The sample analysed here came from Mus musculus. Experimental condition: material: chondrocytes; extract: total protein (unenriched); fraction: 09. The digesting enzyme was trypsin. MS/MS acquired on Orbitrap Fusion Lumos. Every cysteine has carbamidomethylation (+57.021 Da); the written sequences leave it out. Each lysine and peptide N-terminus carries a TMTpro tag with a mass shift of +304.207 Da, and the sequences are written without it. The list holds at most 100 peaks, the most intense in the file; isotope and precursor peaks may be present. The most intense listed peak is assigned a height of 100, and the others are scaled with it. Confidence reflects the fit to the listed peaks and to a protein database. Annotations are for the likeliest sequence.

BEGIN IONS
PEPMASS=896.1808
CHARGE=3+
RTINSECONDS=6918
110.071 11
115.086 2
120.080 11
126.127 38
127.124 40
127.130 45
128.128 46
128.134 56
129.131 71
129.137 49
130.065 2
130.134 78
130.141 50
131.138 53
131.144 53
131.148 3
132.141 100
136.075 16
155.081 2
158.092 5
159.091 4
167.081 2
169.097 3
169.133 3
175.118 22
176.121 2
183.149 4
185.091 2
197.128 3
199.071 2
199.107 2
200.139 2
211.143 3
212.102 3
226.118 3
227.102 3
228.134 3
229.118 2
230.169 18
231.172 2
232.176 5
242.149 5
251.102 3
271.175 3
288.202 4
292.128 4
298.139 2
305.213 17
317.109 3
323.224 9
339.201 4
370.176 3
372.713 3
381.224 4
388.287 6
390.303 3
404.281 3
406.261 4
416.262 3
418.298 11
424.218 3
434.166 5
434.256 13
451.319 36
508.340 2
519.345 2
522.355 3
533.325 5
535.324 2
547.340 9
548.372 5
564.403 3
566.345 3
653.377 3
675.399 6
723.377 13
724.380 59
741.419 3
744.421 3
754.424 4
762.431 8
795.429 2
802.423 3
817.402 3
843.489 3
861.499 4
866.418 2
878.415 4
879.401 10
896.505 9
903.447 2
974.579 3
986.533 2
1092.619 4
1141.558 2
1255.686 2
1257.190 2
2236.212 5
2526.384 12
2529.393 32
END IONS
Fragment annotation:
mz,ion
126.127,reporter
127.124,reporter
127.130,reporter
128.128,reporter
128.134,reporter
129.131,reporter
129.137,reporter
130.134,reporter
130.141,reporter
131.138,reporter
131.144,reporter
131.148,reporter
132.141,reporter
136.075,Y immonium
305.213,whole tag
339.201,int. PLQ
406.261,a1
434.256,b1
451.319,y1
519.345,a2
547.340,b2
566.345,y2
653.377,y3
675.399,b3
744.421,b4-H2O
754.424,y4
762.431,b4
843.489,b5-H2O
861.499,b5
974.579,b6
1092.619,y7
2236.212,b17
Best match: ELQSVLSTYLRPLQTSDK [99%]
Modifications: only the fixed ones
Elemental formula: C107[13C]14H202N26[15N]4O37
Mass error: +0.3 ppm
Cleavages seen: 11 of 17
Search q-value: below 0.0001
Source protein: Rho guanine nucleotide exchange factor 7 (Arhgef7, Q9ES28)
Protein positions: 268-285
Taxon: Mus musculus
Order not fixed by the main ion series: S7-R11, P12-Q14